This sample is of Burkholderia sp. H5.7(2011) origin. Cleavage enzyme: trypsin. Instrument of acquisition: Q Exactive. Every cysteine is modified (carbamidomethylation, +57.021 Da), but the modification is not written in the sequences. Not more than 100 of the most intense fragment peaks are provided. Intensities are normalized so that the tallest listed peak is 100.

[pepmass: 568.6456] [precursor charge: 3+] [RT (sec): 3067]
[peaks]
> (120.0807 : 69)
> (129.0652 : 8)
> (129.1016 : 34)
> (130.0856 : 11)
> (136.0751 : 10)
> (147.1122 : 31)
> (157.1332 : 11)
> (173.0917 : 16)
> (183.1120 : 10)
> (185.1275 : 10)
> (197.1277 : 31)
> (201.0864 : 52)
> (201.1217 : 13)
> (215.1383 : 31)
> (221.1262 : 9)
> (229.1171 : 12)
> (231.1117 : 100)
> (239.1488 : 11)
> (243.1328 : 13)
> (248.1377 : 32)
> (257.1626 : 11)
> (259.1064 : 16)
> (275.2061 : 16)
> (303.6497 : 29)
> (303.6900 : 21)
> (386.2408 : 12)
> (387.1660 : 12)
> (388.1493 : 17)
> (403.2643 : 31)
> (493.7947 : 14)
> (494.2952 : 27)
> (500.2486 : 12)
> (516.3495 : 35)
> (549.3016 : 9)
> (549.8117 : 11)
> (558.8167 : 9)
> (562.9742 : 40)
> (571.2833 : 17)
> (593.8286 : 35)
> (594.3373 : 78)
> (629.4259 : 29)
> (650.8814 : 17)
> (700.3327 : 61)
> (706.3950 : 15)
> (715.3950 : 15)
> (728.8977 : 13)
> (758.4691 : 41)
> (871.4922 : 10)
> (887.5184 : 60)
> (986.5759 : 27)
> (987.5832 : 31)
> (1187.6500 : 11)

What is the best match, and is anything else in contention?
{"QFEIAEVEELLQKK": "99%"}

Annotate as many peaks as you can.
immonium F at 120.0807, y1-H2O at 129.1016, y1-NH3 at 130.0856, y1 at 147.1122, internal IA-CO at 157.1332, internal AE-CO at 173.0917, internal IA at 185.1275, internal AE at 201.0864, internal EV-CO at 201.1217, internal EI-CO at 215.1383, internal EV at 229.1171, internal EI at 243.1328, a2 at 248.1377, b2-NH3 at 259.1064, y2 at 275.2061, y3-NH3 at 386.2408, b3-H2O at 387.1660, b3-NH3 at 388.1493, y3 at 403.2643, y8 2+ at 493.7947, b4-H2O at 500.2486, y4 at 516.3495, y9-H2O 2+ at 549.3016, y9-NH3 2+ at 549.8117, precursor-NH3 3+ at 562.9742, b5-H2O at 571.2833, y10 2+ at 593.8286, y5 at 629.4259, b6-H2O at 700.3327, y12-NH3 2+ at 706.3950, y6 at 758.4691, y7 at 887.5184, y8 at 986.5759, y8 iso1 at 987.5832